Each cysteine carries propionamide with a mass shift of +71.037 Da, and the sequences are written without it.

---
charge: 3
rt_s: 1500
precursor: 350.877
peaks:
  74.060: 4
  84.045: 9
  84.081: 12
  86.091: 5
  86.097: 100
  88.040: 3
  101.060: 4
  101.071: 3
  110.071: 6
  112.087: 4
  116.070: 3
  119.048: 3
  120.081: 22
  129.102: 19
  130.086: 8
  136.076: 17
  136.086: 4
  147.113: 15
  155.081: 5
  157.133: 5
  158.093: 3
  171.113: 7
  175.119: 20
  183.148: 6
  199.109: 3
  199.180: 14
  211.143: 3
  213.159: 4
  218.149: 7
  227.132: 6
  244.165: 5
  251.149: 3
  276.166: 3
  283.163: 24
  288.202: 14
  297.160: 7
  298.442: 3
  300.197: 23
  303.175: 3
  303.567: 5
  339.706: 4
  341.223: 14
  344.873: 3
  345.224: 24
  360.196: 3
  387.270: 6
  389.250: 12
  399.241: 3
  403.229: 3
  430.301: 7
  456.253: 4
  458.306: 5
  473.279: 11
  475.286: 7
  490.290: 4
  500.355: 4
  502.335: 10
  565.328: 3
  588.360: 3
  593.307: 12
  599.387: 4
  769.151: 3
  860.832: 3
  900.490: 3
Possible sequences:
* ALRDHLGLR	very strong
Modifications: none; Formula: C45H79N17O12; Theoretical neutral mass: 1049.6094 Da; Backbone bonds with an ion: 7 of 8; Protein match: long-chain-fatty-acid--CoA ligase (SLC27A2, F1MQP2); Position in protein: 94-102; Organism: Bos taurus; Neutral mass: 1049.609 Da; Residues the ladder does not order: L2-R3
Peak labels: {"Imm-L/I": 86.10, "Imm-D": 88.04, "Imm-H": 110.07, "Imm-R-NH3": 112.09, "a2": 157.13, "y1-NH3": 158.09, "y1": 175.12, "y2": 288.20, "b5^2": 297.16, "b3": 341.22, "parent-H2O^3": 344.87, "y3": 345.22, "b4": 456.25, "y4": 458.31, "y8^2": 490.29, "b5": 593.31}

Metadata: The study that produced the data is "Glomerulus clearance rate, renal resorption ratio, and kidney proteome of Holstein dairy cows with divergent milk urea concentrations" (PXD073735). Organism of origin: Bos taurus. Conditions of this sample: strain: German Holstein; material: kidney cortex and medulla; medium: total mixed ration, 15% crude protein. The digesting enzyme was trypsin. Instrument used: Q Exactive HF.